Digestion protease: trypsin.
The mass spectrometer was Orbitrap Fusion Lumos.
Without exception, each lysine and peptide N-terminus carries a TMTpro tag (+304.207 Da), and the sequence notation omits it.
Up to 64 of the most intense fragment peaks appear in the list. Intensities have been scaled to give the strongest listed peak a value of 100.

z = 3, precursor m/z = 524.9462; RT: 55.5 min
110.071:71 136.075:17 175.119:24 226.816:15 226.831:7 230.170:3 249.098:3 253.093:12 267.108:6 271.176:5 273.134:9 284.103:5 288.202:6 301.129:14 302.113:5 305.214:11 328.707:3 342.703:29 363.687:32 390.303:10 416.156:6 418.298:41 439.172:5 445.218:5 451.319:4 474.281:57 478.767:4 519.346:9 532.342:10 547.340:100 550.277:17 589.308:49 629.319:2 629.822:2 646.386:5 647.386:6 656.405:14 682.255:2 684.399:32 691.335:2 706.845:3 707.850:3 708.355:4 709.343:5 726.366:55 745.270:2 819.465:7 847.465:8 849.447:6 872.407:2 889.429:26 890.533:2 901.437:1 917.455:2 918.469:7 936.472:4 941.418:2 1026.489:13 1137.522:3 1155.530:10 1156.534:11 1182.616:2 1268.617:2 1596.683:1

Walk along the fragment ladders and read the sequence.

For precursor m/z 524.9462 and charge 3+: neutral mass 1571.817 Da.

Starting from water plus a proton (19.018), the y series reads from the C-terminus:
y1 175.119: +156.101 = R
y2 288.202: +113.083 = L/I
y3 474.281: +186.079 = W
y4 589.308: +115.027 = D
y5 726.366: +137.058 = H
y6 889.429: +163.063 = Y
y7 1026.489: +137.060 = H
y8 1155.530: +129.041 = E
Delta (MH+ - last y): 417.29 = L/I with the terminal +304.21

b-ion series, N-terminus onward, starting at 1.007 (a proton):
b1 418.298: +417.291 = L/I with the terminal +304.21
b2 547.340: +129.042 = E
b3 684.399: +137.059 = H
b4 847.465: +163.066 = Y

IEHYHDWLR is the matched peptide, and its calculated mass is 1571.817 Da. These steps cannot tell L from I.

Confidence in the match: 0.99
Peak assignments: 110.071 is imm(H), 136.075 is imm(Y), 175.119 is y1, 249.098 is EH-H2O internal, 253.093 is HD internal, 267.108 is EH internal, 271.176 is y2-NH3, 273.134 is HY-CO internal, 288.202 is y2, 301.129 is HY internal, 302.113 is DW internal, 305.214 is tag ion, 342.703 is b3²⁺, 363.687 is y5²⁺, 390.303 is a1, 416.156 is YHD internal, 418.298 is b1, 439.172 is HDW internal, 445.218 is y6²⁺, 474.281 is y3, 519.346 is a2, 547.340 is b2, 550.277 is b6²⁺, 589.308 is y4, 656.405 is a3, 684.399 is b3, 708.355 is y5-H2O, 709.343 is y5-NH3, 726.366 is y5, 819.465 is a4, 847.465 is b4, 872.407 is y6-NH3, 889.429 is y6, 1026.489 is y7, 1137.522 is y8-H2O, 1155.530 is y8, 1156.534 is y8 13C